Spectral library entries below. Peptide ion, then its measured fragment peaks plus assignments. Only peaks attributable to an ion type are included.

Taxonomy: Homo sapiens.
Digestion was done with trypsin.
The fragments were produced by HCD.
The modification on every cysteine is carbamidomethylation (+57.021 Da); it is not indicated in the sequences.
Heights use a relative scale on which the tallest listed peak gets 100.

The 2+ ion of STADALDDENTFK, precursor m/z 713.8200
[102.056, 18] <imm(E)>,
[120.081, 28] <imm(F)>,
[129.103, 53] <y_1-H2O>,
[130.087, 33] <y_1-NH3>,
[147.113, 85] <y_1>,
[161.092, 47] <a_2>,
[171.077, 100] <b_2-H2O>,
[189.087, 88] <b_2>,
[242.114, 84] <b_3-H2O>,
[258.109, 40] <internal-ADA>,
[375.151, 34] <b_4>,
[428.176, 17] <b_5-H2O>,
[674.300, 54] <b_7>,
[753.340, 41] <y_6>,
[868.371, 100] <y_7>,
[981.452, 65] <y_8>,
[1052.480, 47] <y_9>,
[1167.511, 43] <y_10>
Posterior probability: 0.99

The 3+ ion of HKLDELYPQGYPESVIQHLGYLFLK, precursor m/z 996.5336
[110.072, 61] <imm(H)>,
[129.103, 37] <y_1-H2O>,
[136.077, 34] <imm(Y)>,
[147.114, 22] <y_1>,
[226.120, 21] <internal-PQ>,
[248.152, 15] <b_2-H2O>,
[260.199, 22] <y_2>,
[266.163, 38] <b_2>,
[283.142, 20] <internal-PQG>,
[314.136, 12] <internal-PES>,
[358.163, 11] <internal-LDE>,
[407.267, 18] <y_3>,
[446.207, 25] <internal-YPQG>,
[494.276, 11] <b_4>,
[591.304, 25] <b_10++>,
[623.320, 11] <b_5>,
[672.836, 17] <b_11++>,
[709.417, 11] <y_12++>,
[736.404, 32] <b_6>,
[740.440, 26] <y_6>,
[822.468, 55] <y_14++>,
[853.526, 20] <y_7>,
[881.461, 11] <b_7-H2O>,
[899.469, 100] <b_7>,
[990.592, 33] <y_8>,
[1045.065, 67] <y_18++>,
[1118.645, 24] <y_9>,
[1124.582, 20] <b_9>,
[1126.597, 22] <y_19++>,
[1181.600, 18] <b_10>,
[1231.729, 29] <y_10>,
[1330.801, 11] <y_11>,
[1344.667, 49] <b_11>,
[1417.827, 15] <y_12>,
[1643.928, 77] <y_14>
Posterior probability: 0.99

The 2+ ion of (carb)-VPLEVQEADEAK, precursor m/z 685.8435
[115.087, 18] <a_1>,
[129.103, 16] <y_1-H2O>,
[130.087, 11] <y_1-NH3>,
[143.082, 10] <b_1>,
[147.113, 25] <y_1>,
[183.150, 100] <internal-PL-CO>,
[201.124, 8] <y_2-NH3>,
[211.145, 70] <internal-PL>,
[218.150, 28] <y_2>,
[240.134, 14] <b_2>,
[243.135, 8] <internal-LE>,
[329.182, 8] <y_3-H2O>,
[340.187, 69] <internal-PLE>,
[347.193, 9] <y_3>,
[439.256, 25] <internal-PLEV>,
[462.220, 9] <y_4>,
[533.257, 16] <y_5>,
[662.301, 28] <y_6>,
[773.337, 24] <y_7-NH3>,
[790.361, 36] <y_7>,
[889.427, 59] <y_8>,
[1000.459, 10] <y_9-H2O>,
[1018.470, 89] <y_9>,
[1131.550, 34] <y_10>,
[1228.604, 19] <y_11>
Posterior probability: 0.99

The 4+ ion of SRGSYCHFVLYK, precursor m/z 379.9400
[110.072, 30] <imm(H)>,
[120.081, 28] <imm(F)>,
[129.103, 30] <y_1-H2O>,
[130.087, 26] <y_1-NH3>,
[136.076, 100] <imm(Y)>,
[147.113, 41] <y_1>,
[227.114, 21] <b_2-NH3>,
[244.141, 9] <b_2>,
[247.144, 6] <internal-FV>,
[273.167, 8] <a_3>,
[285.135, 6] <internal-HF>,
[292.166, 6] <y_2-H2O>,
[298.097, 23] <internal-CH>,
[301.162, 10] <b_3>,
[310.177, 40] <y_2>,
[360.197, 18] <a_4>,
[370.186, 9] <b_4-H2O>,
[388.194, 38] <b_4>,
[423.261, 17] <y_3>,
[445.166, 16] <internal-CHF>,
[522.329, 6] <y_4>,
[544.235, 10] <internal-CHFV>,
[669.397, 12] <y_5>,
[711.288, 15] <b_6>,
[806.455, 6] <y_6>,
[848.351, 7] <b_7>
Posterior probability: 0.99